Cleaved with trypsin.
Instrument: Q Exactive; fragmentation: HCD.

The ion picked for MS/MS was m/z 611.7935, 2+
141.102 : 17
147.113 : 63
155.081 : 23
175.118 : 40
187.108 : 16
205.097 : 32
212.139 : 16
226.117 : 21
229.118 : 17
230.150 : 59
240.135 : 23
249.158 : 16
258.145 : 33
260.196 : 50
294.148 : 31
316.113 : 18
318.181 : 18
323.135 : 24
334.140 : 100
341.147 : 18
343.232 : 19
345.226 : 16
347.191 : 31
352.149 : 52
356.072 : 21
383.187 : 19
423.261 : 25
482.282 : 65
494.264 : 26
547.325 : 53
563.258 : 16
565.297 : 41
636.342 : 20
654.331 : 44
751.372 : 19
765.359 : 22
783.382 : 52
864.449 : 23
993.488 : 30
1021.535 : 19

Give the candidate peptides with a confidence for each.
[Gln->pyro-Glu]-QAASVEGDHGLR, 99%

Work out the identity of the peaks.
175.12 y(1)
345.23 y(3)
482.28 y(4)
654.33 y(6)
783.38 y(7)
341.15 b(4)
765.36 y(7)-H2O
383.19 y(7)-H2O++
864.45 y(8)-H2O
323.14 b(4)-H2O
155.08 a(2)
226.12 a(3)
240.14 int(ASV-H2O)
258.15 int(ASV)

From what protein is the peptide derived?
SWI/SNF and RSC complexes subunit ssr2 (MMYC01_200104, A0A150ASX8), residues 643 to 654.